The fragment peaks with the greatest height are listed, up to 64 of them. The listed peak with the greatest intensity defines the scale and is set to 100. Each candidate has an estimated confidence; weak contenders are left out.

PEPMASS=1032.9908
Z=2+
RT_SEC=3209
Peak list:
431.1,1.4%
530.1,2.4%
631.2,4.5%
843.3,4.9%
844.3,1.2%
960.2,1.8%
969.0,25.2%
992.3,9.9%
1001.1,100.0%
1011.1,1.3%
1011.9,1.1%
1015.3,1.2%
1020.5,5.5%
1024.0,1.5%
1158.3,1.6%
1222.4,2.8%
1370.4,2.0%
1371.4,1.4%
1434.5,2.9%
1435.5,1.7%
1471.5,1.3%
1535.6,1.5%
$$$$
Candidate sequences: {"(tmt)-NSVTPDMM(ox)EEM(ox)YK(tmt)": "tentative", "(tmt)-NSVTPDM(ox)MEEM(ox)YK(tmt)": "doubtful", "(tmt)-NSVTPDM(ox)M(ox)EEMYK(tmt)": "doubtful"}
Source protein: Large ribosomal subunit protein uL18 (RPL5, P46777); Protein positions: 229-241; Species: Homo sapiens; Measured neutral mass: 2063.967 Da
Fragment matches for the leading candidate: y7 = 1222.4; y9 = 1434.5; y10 = 1535.6; b2 = 431.1; b3 = 530.1; b4 = 631.2; b6 = 843.3; b6+i = 844.3; y9+i = 1435.5

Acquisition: Sample from Homo sapiens. Enzymatic digestion was performed using trypsin. For these measurements the instrument was Orbitrap Fusion Lumos and fragmentation was done by CID. Fragment tolerance: 0.5 m/z.